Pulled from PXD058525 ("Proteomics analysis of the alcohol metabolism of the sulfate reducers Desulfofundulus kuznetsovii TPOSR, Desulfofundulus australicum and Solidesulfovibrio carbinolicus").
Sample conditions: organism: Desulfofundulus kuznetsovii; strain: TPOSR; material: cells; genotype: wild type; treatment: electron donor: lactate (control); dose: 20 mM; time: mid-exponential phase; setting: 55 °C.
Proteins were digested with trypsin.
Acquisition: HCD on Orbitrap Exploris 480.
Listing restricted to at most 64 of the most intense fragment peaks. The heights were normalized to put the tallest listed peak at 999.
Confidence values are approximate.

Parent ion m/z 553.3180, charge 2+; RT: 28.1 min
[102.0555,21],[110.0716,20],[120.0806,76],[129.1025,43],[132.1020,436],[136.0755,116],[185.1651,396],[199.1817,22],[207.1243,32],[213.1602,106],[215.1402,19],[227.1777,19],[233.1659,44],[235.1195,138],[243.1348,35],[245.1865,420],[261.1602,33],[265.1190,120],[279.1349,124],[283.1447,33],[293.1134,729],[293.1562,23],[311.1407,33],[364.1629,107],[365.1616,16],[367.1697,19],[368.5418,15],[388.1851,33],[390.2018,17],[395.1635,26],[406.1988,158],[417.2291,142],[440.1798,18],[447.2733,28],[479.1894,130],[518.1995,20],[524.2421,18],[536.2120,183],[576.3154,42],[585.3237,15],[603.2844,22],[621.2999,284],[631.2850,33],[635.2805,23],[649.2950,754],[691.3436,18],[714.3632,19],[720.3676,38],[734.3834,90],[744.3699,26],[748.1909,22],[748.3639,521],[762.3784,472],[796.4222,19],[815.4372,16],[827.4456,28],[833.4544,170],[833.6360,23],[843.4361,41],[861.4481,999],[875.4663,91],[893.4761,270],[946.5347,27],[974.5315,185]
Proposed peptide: VIPHEDGLLL
Assignment confidence: possible
Next best: VIPHEDGILL (possible)
Mass alone cannot separate the I and L versions.
Observed mass: 1104.621 Da
Peak annotations for the first candidate: imm(E) (102.0555) | imm(H) (110.0716) | y1 (132.1020) | a2 (185.1651) | PH-CO internal (207.1243) | b2 (213.1602) | y2-H2O (227.1777) | PH internal (235.1195) | y2 (245.1865) | PHE internal (364.1629) | b4 (447.2733) | PHED internal (479.1894) | PHEDG internal (536.2120) | b5 (576.3154) | PHEDGL internal (649.2950) | b6 (691.3436) | a7 (720.3676) | b7 (748.3639) | y7 (796.4222) | a8 (833.4544) | b8-H2O (843.4361) | b8 (861.4481) | y8-H2O (875.4663) | y8 (893.4761) | a9 (946.5347) | b9 (974.5315)